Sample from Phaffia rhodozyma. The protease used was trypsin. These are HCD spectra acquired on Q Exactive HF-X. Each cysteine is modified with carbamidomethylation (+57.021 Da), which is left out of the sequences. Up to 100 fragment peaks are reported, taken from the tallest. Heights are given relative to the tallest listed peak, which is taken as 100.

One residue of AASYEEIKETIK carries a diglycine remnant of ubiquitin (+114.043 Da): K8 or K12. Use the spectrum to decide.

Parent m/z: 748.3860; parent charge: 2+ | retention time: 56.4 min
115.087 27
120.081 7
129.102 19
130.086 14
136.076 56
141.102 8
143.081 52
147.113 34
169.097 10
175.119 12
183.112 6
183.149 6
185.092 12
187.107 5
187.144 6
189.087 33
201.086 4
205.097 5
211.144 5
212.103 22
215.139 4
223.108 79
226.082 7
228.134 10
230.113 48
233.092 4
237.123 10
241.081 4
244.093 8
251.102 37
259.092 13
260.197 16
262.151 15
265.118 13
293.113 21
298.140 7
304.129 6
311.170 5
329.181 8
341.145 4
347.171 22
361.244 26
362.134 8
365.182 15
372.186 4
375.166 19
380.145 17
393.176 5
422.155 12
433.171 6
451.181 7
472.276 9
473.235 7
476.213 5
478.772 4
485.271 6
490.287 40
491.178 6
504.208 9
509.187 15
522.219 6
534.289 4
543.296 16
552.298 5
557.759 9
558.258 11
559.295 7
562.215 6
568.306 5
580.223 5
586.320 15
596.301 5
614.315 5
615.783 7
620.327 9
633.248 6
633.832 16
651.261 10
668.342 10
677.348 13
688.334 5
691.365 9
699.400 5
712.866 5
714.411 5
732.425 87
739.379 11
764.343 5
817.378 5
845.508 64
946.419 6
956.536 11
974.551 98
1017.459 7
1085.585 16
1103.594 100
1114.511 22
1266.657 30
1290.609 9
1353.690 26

A modification at K8 accounts for y1 at 147.113, y3 at 361.244 and y4 at 490.287, whereas one at K12 does not. AASYEEIK(gg)ETIK, with K8 as the site.

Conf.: 0.99
Ion assignments:
- 115.087: a2
- 129.102: y1-H2O
- 130.086: y1-NH3
- 136.076: imm(Y)
- 143.081: b2
- 147.113: y1
- 187.144: internal-TI-CO
- 212.103: b3-H2O
- 215.139: internal-TI
- 223.108: internal-SY-CO
- 230.113: b3
- 233.092: internal-SY-H2O
- 241.081: internal-EE-H2O
- 251.102: internal-SY
- 259.092: internal-EE
- 260.197: y2
- 265.118: internal-YE-CO
- 293.113: internal-YE
- 361.244: y3
- 362.134: internal-SYE-H2O
- 365.182: a4
- 372.186: internal-K(gg)E
- 375.166: b4-H2O
- 380.145: internal-SYE
- 393.176: b4
- 422.155: internal-YEE
- 451.181: internal-ASYE
- 472.276: y4-H2O
- 473.235: internal-K(gg)ET
- 478.772: y7-H2O²⁺
- 485.271: internal-EIK(gg)
- 490.287: y4
- 504.208: b5-H2O
- 509.187: internal-SYEE
- 522.219: b5
- 543.296: y8-H2O²⁺
- 552.298: y8²⁺
- 586.320: internal-IK(gg)ET
- 614.315: internal-EEIK(gg)
- 633.248: b6-H2O
- 633.832: y9²⁺
- 651.261: b6
- 668.342: y10-H2O²⁺
- 677.348: y10²⁺
- 712.866: y11²⁺
- 714.411: y5-H2O
- 732.425: y5
- 739.379: p-H2O²⁺
- 764.343: b7
- 845.508: y6
- 956.536: y7-H2O
- 974.551: y7
- 1085.585: y8-H2O
- 1103.594: y8
- 1266.657: y9
- 1353.690: y10